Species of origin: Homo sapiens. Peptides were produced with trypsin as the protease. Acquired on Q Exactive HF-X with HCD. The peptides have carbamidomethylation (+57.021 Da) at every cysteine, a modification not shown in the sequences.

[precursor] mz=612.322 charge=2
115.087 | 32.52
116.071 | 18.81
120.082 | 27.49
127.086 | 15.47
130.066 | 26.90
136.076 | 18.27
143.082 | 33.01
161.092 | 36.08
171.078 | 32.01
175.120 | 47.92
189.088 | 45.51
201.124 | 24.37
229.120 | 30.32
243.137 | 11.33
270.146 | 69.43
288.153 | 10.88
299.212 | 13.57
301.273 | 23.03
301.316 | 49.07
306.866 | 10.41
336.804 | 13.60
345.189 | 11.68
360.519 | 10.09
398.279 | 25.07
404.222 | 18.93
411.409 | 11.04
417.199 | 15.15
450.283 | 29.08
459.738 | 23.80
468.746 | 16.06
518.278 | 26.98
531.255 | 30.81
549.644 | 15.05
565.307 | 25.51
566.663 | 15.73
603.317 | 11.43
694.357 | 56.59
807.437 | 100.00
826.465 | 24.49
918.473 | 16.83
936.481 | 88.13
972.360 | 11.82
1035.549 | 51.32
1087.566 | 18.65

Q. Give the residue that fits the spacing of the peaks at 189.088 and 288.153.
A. The distance between the peaks is 99.065, which fits the residue mass of valine (V), 99.068.

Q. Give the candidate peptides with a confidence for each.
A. STVELEDFKR, 99%

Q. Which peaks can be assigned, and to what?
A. {"Imm-F": 120.082, "a2+": 161.092, "b2-H2O+": 171.078, "y1+": 175.120, "b2+": 189.088, "TV internal": 201.124, "VE internal": 229.120, "EL internal": 243.137, "b3-H2O+": 270.146, "b3+": 288.153, "y6++": 404.222, "b4+": 417.199, "y3+": 450.283, "y7-H2O++": 459.738, "y7++": 468.746, "y8++": 518.278, "y4+": 565.307, "p-H2O++": 603.317, "y5+": 694.357, "y6+": 807.437, "y7-H2O+": 918.473, "y7+": 936.481, "y8+": 1035.549}

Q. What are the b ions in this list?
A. b2, b3 and b4.